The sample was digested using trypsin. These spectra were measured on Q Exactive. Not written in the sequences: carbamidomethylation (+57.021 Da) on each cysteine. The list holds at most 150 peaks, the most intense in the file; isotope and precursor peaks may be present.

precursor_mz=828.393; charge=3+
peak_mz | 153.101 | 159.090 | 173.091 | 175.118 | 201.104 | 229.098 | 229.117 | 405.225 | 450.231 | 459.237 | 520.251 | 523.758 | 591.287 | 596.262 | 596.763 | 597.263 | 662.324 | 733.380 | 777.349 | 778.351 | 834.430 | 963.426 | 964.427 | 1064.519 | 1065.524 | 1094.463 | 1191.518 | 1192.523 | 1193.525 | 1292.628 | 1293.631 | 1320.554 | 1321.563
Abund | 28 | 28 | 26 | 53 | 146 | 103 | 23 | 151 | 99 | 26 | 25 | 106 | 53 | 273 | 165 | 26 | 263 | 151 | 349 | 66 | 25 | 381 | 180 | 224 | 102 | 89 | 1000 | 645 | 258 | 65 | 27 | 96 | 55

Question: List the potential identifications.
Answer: TAAKDFVTTEVEPMWDAADVMR 0.99

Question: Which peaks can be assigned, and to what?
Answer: 159.090 is immonium W, 173.091 is b2, 175.118 is y1, 201.104 is internal PM-CO, 229.098 is internal PM, 229.117 is internal EV, 405.225 is y3, 459.237 is b9-H2O^2+, 520.251 is y4, 523.758 is b10-H2O^2+, 591.287 is y5, 596.262 is y10^2+, 596.763 is y10^2+ iso1, 597.263 is y10^2+ iso2, 662.324 is y6, 733.380 is b7, 777.349 is y7, 778.351 is y7 iso1, 834.430 is b8, 963.426 is y8, 964.427 is y8 iso1, 1064.519 is b10, 1065.524 is b10 iso1, 1094.463 is y9, 1191.518 is y10, 1192.523 is y10 iso1, 1193.525 is y10 iso2, 1292.628 is b12, 1293.631 is b12 iso1, 1320.554 is y11, 1321.563 is y11 iso1

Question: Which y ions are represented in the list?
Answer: y1, y3, y4, y5, y6, y7, y8, y9, y10 and y11.